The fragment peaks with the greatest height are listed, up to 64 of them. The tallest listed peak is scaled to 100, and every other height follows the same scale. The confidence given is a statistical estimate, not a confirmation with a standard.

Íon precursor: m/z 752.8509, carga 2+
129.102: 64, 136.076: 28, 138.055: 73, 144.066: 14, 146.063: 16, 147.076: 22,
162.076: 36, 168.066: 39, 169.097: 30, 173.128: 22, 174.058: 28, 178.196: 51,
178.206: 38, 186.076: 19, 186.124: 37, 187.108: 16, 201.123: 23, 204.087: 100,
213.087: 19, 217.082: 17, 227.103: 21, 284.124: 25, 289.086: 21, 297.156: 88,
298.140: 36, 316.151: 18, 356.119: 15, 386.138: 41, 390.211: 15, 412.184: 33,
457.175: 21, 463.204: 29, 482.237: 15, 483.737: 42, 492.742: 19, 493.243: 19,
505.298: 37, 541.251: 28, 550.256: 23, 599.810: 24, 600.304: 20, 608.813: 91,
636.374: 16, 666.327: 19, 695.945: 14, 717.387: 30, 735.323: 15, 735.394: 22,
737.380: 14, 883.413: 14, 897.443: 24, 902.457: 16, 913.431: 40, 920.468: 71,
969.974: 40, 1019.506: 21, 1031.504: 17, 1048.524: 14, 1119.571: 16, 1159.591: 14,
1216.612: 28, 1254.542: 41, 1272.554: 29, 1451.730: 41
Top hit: [Acetyl]-MDPAQGQTEGKSLT (confident)
Chemical formula: C61H101N17O25S
Calculated monoisotopic mass: 1503.6875 Da
Mass error: -0.2 ppm
Share of listed intensity explained: 38%
Bonds covered: 8 of 13
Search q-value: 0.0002
Species: Physcomitrium patens
Fragment annotation: 146.06 [a1+]; 174.06 [b1+]; 284.12 [int. DPA]; 289.09 [b2+]; 297.16 [int. PAQ]; 386.14 [b3+]; 412.18 [int. DPAQ]; 457.18 [b4+]; 482.24 [int. PAQGQ]; 505.30 [y5+]; 599.81 [y12-H2O++]; 600.30 [y12-NH3++]; 608.81 [y12++]; 666.33 [y13++]; 735.39 [y7+]; 902.46 [y9-H2O+]; 920.47 [y9+]; 1031.50 [y10-NH3+]; 1048.52 [y10+]; 1119.57 [y11+]; 1216.61 [y12+]; 1254.54 [b12-H2O+]; 1272.55 [b12+]

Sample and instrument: The biological source of the sample is Physcomitrium patens. Peptidomic mass spectrometry of the moss Physcomitrella patens was used to validate translation of small open reading frames predicted in long non-coding RNAs. Conditions of this sample: material: gametophore; extract: endogenous peptides. Protease: none. Acquisition: HCD on Q Exactive HF.